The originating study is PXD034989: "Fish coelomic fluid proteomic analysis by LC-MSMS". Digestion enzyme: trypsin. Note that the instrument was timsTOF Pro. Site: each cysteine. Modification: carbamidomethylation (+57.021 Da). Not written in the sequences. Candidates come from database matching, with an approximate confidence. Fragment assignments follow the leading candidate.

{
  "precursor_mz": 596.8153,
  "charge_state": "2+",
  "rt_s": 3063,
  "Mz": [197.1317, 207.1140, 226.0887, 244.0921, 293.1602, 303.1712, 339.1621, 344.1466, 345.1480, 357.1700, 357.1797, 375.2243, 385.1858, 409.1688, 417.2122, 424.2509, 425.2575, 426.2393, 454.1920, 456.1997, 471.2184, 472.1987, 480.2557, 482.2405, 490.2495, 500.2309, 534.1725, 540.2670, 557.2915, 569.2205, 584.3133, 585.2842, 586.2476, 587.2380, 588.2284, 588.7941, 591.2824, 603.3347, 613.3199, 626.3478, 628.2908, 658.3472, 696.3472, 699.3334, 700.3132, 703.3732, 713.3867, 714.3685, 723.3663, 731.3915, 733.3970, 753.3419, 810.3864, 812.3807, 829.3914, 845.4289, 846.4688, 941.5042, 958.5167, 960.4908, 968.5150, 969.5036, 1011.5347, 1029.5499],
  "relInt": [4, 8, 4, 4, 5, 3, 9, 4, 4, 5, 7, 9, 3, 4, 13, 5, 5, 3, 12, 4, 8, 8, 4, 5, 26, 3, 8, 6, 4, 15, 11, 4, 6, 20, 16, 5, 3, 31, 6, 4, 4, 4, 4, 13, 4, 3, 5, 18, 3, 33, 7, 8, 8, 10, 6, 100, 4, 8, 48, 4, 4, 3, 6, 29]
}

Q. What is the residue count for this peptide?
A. Its length is 10 residues.

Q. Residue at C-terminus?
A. K, lysine.

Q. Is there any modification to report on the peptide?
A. No.

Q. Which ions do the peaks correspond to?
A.
  207.1140 a2
  293.1602 y5-18^2+
  344.1466 int(IDD)
  375.2243 y3
  471.2184 int(NQID)
  472.1987 int(QIDD)
  490.2495 y4
  603.3347 y5
  703.3732 b6
  713.3867 y6-18
  714.3685 y6-17
  731.3915 y6
  845.4289 y7
  941.5042 y8-17
  958.5167 y8
  1011.5347 y9-18
  1029.5499 y9

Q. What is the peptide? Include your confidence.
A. {"YALNQIDDIK": "99%"}

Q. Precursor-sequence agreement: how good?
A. From the calculated m/z, 596.8141, an error of +2.1 ppm follows.

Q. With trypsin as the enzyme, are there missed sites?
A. There are none.

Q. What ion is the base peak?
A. The peak at m/z 845.4289 comes from y7, that is, the last 7 residues (NQIDDIK), charge 1+.

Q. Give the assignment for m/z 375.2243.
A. m/z: 375.2243 | Ion: y3 | Description: the last 3 residues (DIK), charge 1+